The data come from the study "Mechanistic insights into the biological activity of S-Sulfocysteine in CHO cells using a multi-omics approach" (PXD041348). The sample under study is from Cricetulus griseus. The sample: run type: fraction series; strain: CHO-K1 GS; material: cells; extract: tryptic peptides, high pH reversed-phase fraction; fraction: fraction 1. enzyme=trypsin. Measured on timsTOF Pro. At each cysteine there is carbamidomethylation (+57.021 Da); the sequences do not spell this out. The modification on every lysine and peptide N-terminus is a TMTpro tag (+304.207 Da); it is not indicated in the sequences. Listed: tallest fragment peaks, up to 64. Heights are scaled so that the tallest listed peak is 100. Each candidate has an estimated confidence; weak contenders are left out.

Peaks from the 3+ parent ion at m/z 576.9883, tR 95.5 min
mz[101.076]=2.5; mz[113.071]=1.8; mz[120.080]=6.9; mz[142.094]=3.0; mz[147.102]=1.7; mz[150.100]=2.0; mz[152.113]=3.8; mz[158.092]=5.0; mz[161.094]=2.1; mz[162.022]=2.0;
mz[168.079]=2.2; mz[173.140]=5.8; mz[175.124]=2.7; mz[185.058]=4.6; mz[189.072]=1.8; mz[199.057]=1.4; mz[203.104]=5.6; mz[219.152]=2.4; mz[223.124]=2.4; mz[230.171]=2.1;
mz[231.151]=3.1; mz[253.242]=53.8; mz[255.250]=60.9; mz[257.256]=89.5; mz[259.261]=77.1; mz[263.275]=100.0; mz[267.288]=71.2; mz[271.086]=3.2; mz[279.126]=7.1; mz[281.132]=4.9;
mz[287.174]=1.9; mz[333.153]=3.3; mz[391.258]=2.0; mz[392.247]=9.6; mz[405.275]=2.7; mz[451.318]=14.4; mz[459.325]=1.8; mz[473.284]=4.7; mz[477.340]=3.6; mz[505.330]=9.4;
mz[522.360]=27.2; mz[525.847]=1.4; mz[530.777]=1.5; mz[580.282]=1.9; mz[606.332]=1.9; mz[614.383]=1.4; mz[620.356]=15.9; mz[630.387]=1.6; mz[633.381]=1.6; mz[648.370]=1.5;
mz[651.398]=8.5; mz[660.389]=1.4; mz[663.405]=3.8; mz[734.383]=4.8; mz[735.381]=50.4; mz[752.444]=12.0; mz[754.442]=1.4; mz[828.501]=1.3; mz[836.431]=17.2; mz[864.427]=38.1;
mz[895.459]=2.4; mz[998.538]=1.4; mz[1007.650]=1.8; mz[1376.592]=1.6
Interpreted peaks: [(451.318, "y1 +K"), (522.360, "y2 +A"), (651.398, "y3 +E"), (752.444, "y4 +T"), (392.247, "b1 +S"), (505.330, "b2 +I"), (620.356, "b3 +D"), (735.381, "b4 +D"), (864.427, "b5 +E"), (633.381, "y3-H2O"), (477.340, "a2"), (836.431, "a5")]
Proposed peptide: SIDDEITEAK (high)
Molecular formula: C62[13C]14H127N13[15N]4O27
Calculated monoisotopic mass: 1727.9438 Da
Share of listed intensity explained: 26%
Bond coverage: 9 of 9
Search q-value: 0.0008
Observed mass: 1727.943 Da
Stretches of unproven order: none